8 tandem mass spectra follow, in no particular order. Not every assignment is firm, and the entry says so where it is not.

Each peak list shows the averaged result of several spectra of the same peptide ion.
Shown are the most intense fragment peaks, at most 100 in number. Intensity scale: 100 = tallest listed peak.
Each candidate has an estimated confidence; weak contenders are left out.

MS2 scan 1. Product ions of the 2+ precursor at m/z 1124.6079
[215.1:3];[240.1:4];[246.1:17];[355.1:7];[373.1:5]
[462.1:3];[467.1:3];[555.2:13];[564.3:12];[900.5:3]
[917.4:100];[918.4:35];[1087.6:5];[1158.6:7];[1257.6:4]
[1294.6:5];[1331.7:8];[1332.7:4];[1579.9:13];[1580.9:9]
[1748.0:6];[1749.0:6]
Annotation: 246.1 is y2; 555.2 is y5; 917.4 is y9; 1087.6 is y11; 1158.6 is y12; 1257.6 is y13; 1579.9 is y16; 1748.0 is y18; 373.1 is b4; 1331.7 is b14; 900.5 is y9-NH3; 355.1 is b4-H2O; 918.4 is y9 13C; 1332.7 is b14 13C; 1580.9 is y16 13C; 1749.0 is y18 13C
Best hit: ASLTQPAPPQVAAVPPPAPPDAR
Conf.: high, 90%
Lower-ranked matches: none in contention

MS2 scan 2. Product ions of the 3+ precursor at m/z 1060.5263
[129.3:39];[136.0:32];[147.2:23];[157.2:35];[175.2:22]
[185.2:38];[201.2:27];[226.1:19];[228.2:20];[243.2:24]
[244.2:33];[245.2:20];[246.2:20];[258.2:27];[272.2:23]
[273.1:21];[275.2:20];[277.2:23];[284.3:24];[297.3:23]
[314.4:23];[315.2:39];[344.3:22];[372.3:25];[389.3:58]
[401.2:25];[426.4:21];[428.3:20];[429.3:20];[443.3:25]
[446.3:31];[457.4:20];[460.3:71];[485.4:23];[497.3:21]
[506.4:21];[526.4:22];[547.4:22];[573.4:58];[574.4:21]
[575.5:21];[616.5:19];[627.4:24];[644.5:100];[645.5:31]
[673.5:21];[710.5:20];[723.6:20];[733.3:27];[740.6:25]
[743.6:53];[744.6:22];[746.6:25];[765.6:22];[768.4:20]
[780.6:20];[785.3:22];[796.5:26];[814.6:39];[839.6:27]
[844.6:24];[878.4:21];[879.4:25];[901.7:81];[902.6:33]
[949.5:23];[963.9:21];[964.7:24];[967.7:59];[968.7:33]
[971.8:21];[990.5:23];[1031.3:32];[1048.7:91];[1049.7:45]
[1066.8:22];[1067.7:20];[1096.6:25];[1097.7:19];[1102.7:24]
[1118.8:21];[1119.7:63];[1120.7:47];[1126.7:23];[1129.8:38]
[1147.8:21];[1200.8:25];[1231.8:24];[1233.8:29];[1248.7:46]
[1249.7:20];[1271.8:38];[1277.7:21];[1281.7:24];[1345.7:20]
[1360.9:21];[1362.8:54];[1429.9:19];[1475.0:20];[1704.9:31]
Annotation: 147.2 is y1; 275.2 is y2; 389.3 is y3; 460.3 is y4; 573.4 is y5; 644.5 is y6; 743.6 is y7; 814.6 is y8; 901.7 is y9; 1048.7 is y10; 1119.7 is y11; 1248.7 is y12; 1362.8 is y13; 785.3 is y21 3+; 185.2 is b2; 740.6 is b8; 526.4 is b11 2+; 1704.9 is b16; 1031.3 is b19 2+; 1066.8 is b20 2+; 1360.9 is b26 2+; 443.3 is y4-NH3; 627.4 is y6-NH3; 796.5 is y8-H2O; 1345.7 is y13-NH3; 157.2 is a2; 228.2 is a3; 372.3 is y3-NH3 or y7 2+; 136.0 is immonium Y; 574.4 is y5 13C; 645.5 is y6 13C; 744.6 is y7 13C; 902.6 is y9 13C; 1049.7 is y10 13C; 1120.7 is y11 13C; 1249.7 is y12 13C
Best hit: AIANAGLESSHVDFYEINEAFSAVALANQK
Conf.: very high, 99%
Lower-ranked matches: none in contention

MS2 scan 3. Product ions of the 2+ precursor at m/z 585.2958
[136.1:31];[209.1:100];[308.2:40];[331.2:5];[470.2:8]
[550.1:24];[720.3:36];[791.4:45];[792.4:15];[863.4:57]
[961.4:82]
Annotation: 720.3 is y7; 791.4 is y8; 961.4 is y10; 209.1 is b2; 308.2 is b3; 550.1 is y5 or y11 2+; 792.4 is y8 13C
Best hit: AHVAAAVAGC(+57.02)SR
Conf.: high, 90%
Lower-ranked matches: none in contention

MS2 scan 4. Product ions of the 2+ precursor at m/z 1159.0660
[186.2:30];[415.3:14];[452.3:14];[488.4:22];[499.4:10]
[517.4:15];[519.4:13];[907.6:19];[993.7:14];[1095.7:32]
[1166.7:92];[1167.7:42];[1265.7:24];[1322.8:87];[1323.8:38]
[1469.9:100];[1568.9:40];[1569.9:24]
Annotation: 907.6 is y8; 1095.7 is y10; 1166.7 is y11; 1265.7 is y12; 1322.8 is y13; 1469.9 is y14; 1568.9 is y15; 186.2 is b2; 415.3 is y4-NH3; 517.4 is a5; 1167.7 is y11 13C; 1569.9 is y15 13C
Best hit: ANFPDGFVFGVATSAYQIEGAR
Conf.: high, 90%
Lower-ranked matches: none in contention

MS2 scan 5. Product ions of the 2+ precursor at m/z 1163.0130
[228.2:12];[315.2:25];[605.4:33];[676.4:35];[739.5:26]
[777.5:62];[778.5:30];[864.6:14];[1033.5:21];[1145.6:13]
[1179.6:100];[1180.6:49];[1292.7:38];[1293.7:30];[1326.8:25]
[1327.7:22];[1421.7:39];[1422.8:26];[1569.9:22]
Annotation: 605.4 is y4; 676.4 is y5; 777.5 is y6; 1179.6 is y10; 1292.7 is y11; 1421.7 is y12; 1033.5 is b10; 739.5 is b8-H2O; 778.5 is y6 13C; 1180.6 is y10 13C; 1293.7 is y11 13C; 1422.8 is y12 13C
Best hit: EEAGGELAM(+15.99)EIESSVTAEDWR
Conf.: high, 90%
Lower-ranked matches: none in contention

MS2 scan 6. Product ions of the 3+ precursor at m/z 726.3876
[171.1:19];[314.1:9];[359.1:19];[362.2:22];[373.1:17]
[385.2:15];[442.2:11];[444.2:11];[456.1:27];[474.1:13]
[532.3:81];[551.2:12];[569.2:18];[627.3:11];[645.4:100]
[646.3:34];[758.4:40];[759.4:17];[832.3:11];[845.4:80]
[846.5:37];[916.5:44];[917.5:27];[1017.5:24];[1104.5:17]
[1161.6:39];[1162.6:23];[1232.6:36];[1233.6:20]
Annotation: 362.2 is y4; 532.3 is y6; 645.4 is y7; 758.4 is y8; 845.4 is y9; 916.5 is y10; 1017.5 is y11; 1104.5 is y12; 1161.6 is y13; 1232.6 is y14; 373.1 is b4; 474.1 is b5; 832.3 is b9; 627.3 is y7-H2O; 456.1 is b5-H2O; 569.2 is b6-H2O; 646.3 is y7 13C; 759.4 is y8 13C; 846.5 is y9 13C; 917.5 is y10 13C; 1162.6 is y13 13C; 1233.6 is y14 13C
Best hit: ADVSTIGMGIAGSTASIILGGGTK
Conf.: very high, 98%
Lower-ranked matches: none in contention

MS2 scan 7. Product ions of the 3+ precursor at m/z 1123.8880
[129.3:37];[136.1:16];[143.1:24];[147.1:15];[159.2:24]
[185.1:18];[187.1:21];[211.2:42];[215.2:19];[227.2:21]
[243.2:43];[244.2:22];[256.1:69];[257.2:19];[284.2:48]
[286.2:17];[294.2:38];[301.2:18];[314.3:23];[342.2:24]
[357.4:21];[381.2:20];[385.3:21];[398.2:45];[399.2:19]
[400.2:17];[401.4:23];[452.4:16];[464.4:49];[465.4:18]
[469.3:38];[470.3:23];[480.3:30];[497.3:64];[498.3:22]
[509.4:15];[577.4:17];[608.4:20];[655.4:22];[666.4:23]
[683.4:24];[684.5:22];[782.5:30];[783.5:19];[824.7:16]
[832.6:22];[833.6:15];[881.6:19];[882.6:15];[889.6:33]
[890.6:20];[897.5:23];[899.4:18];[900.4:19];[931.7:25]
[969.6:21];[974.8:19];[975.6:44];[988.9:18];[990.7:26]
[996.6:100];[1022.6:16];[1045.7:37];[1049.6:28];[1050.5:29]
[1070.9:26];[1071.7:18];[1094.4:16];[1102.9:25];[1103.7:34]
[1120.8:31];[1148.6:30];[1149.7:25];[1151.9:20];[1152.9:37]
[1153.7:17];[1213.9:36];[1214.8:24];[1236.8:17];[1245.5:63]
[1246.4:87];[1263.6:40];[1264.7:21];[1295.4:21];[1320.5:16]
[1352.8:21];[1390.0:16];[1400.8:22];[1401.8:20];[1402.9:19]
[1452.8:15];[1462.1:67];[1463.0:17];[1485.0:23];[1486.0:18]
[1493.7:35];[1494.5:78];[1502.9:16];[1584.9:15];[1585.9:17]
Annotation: 147.1 is y1; 294.2 is y2; 464.4 is y4; 577.4 is y5; 832.6 is y8; 889.6 is y9; 1049.6 is y10; 1148.6 is y11; 1263.6 is y12; 1400.8 is y13; 988.9 is y18 2+; 1245.5 is y22 2+; 1493.7 is y27 2+; 143.1 is b2; 256.1 is b3; 385.3 is b4; 782.5 is b8; 1050.5 is b10-NH3; 881.6 is b9 or y16 2+; 159.2 is immonium W; 465.4 is y4 13C; 783.5 is b8 13C; 890.6 is y9 13C; 1149.7 is y11 13C; 1401.8 is y13 13C
Best hit: AALEPGENVWVDIDVLM(+15.99)THDVC(+57.02)GPGTIGIFK
Conf.: very high, 98%
Lower-ranked matches: none in contention

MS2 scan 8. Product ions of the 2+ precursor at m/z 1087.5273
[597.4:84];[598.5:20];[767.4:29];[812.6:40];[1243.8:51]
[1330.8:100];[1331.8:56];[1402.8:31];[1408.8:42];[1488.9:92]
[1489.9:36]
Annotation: 812.6 is y8; 1243.8 is y13; 1330.8 is y14; 1488.9 is y16; 597.4 is b6-H2O; 1331.8 is y14 13C; 1489.9 is y16 13C
Best hit: AWQAASASASSSDAANANPVVAK
Conf.: low, 60%
Lower-ranked matches: anything else (low, 40%)

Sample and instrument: Source organism: Zea mays. Fragmented by HCD. Fragments were measured at unit resolution, so match them within 0.5 m/z.